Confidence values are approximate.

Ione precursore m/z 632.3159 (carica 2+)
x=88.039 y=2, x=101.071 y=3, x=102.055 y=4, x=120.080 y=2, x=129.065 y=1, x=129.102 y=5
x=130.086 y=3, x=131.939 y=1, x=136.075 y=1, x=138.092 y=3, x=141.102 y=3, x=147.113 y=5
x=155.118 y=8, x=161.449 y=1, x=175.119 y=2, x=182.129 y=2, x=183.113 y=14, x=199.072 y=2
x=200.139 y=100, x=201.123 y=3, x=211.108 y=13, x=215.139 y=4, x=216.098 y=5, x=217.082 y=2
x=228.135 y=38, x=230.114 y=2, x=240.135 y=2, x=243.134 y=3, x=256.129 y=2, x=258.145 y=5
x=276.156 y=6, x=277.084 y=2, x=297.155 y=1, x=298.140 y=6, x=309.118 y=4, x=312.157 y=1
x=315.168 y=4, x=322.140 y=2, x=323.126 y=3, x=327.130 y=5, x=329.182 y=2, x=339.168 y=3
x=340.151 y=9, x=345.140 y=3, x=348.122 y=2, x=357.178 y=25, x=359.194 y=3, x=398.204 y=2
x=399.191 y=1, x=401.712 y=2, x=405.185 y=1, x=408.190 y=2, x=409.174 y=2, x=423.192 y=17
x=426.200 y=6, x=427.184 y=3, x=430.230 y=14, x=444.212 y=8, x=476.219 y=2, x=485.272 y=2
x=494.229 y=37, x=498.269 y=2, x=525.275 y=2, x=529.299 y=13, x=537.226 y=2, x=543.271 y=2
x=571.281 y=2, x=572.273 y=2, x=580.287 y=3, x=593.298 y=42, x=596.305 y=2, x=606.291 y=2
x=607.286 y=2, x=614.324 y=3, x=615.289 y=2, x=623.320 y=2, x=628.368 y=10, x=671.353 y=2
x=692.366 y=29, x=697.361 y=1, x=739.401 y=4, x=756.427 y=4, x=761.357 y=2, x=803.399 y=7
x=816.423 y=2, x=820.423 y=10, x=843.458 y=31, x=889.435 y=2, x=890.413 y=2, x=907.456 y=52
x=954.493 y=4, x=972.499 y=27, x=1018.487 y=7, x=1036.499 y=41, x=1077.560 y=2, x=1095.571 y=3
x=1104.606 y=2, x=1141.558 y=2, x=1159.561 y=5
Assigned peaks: 147.113 y1 +K; 276.156 y2 +E; 423.192 y3 +M(+15.99); 494.229 y4 +A; 593.298 y5 +V; 297.155 y5 2+; 692.366 y6 +V; 820.423 y7 +Q; 907.456 y8 +S; 1036.499 y9 +E; 228.135 b2 +NL; 357.178 b3 +E; 444.212 b4 +S; 572.273 b5 +Q; 129.102 y1-H2O; 130.086 y1-NH3; 258.145 y2-H2O; 359.194 y3-CH4SO; 405.185 y3-H2O; 430.230 y4-CH4SO; 476.219 y4-H2O; 529.299 y5-CH4SO; 628.368 y6-CH4SO; 756.427 y7-CH4SO; 803.399 y7-NH3; 401.712 y7-H2O 2+; 843.458 y8-CH4SO; 972.499 y9-CH4SO; 1018.487 y9-H2O; 211.108 b2-NH3; 339.168 b3-H2O; 340.151 b3-NH3; 426.200 b4-H2O; 427.184 b4-NH3; 200.139 a2; 329.182 a3; 199.072 internal ES-H2O; 215.139 internal LE-CO; 216.098 internal SQ; 217.082 internal ES; 243.134 internal LE; 277.084 internal M(+15.99)E; 315.168 internal SQV; 327.130 internal ESQ-H2O; 345.140 internal ESQ; 348.122 internal AM(+15.99)E; 101.071 immonium Q; 102.055 immonium E
Peptide: NLESQVVAM(+15.99)EK (secure, 99%)
Modifications: oxidation on M9
Chemical formula: C52H90N14O20S
Precursor mass error: -0.3 ppm
Explained intensity: 83%
Cleavages seen: 9 of 10
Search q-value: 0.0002
Protein: Uncharacterized protein (KIW84_064008, A0A9D4WBJ9)
Protein positions: 431-441
Species: Pisum sativum
Observed mass: 1262.617 Da
Order not shown by the fragments: N1-L2

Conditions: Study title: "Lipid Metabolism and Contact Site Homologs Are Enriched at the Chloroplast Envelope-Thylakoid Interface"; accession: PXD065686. Sample organism: Lathyrus oleraceus. Sample conditions: material: chloroplast membrane fraction; extract: sucrose gradient membrane fraction, in-gel tryptic digest. Digestion of the proteins employed trypsin. Acquired on Orbitrap Eclipse.